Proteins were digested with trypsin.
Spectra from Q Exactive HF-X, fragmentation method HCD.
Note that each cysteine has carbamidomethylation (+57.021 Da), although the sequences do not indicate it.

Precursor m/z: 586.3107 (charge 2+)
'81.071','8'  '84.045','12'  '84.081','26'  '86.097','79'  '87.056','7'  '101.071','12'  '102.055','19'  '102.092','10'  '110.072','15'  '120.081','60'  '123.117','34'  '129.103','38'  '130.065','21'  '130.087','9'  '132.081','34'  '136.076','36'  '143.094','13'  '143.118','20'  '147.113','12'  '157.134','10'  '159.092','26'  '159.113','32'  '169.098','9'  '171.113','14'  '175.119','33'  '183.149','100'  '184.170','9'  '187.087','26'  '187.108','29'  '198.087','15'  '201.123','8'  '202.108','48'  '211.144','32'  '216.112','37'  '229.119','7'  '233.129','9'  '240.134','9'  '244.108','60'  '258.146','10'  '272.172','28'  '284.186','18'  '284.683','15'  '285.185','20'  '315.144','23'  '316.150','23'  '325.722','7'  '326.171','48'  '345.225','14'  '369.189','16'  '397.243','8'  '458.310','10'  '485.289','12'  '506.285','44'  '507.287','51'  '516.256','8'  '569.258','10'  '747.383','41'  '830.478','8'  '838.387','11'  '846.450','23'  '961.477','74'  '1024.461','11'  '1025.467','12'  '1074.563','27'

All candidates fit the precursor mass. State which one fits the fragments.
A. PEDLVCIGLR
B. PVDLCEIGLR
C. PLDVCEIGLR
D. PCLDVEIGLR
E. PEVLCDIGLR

Best fit: C

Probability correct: 99%
Peak assignments:
84.045 → imm. E-H2O
86.097 → imm. L/I
102.055 → imm. E
175.119 → y1
183.149 → a2
211.144 → b2
326.171 → b3
345.225 → y3
458.310 → y4
747.383 → y6
846.450 → y7
961.477 → y8
1074.563 → y9